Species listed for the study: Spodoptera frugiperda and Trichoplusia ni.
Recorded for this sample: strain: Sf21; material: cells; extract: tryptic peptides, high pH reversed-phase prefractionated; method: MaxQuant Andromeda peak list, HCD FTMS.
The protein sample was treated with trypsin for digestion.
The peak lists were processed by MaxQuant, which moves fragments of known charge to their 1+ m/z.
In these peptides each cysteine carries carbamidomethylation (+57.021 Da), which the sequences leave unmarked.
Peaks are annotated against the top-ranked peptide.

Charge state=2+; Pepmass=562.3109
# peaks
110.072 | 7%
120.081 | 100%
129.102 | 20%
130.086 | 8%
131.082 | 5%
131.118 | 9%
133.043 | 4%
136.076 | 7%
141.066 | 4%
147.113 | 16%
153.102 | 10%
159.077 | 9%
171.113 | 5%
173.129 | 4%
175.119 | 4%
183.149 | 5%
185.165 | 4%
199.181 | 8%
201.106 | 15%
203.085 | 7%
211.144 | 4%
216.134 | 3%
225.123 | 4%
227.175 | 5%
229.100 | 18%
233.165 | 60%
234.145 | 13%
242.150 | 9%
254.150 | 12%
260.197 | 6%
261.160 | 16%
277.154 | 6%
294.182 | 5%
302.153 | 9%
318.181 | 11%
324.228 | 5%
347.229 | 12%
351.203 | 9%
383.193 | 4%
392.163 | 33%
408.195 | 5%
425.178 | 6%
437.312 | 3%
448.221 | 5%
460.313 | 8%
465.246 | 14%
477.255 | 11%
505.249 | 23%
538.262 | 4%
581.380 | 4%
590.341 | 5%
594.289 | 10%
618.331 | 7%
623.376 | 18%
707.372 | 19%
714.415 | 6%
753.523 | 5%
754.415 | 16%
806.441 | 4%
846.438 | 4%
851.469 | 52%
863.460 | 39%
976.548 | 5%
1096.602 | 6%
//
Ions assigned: [(147.113, "y1"), (294.182, "y2"), (351.203, "y3"), (465.246, "y4"), (594.289, "y5"), (707.372, "y6"), (806.441, "y7"), (863.460, "y8"), (976.548, "y9"), (261.160, "b2"), (318.181, "b3"), (129.102, "y1-18"), (130.086, "y1-17"), (277.154, "y2-17"), (448.221, "y4-17"), (846.438, "y8-17"), (233.165, "a2"), (171.113, "internal-LG"), (120.081, "imm. F")]
Assignment: FLGVIENGFK 0.50 / FLGVLENGFK 0.50
I/L variants: identical fragment masses.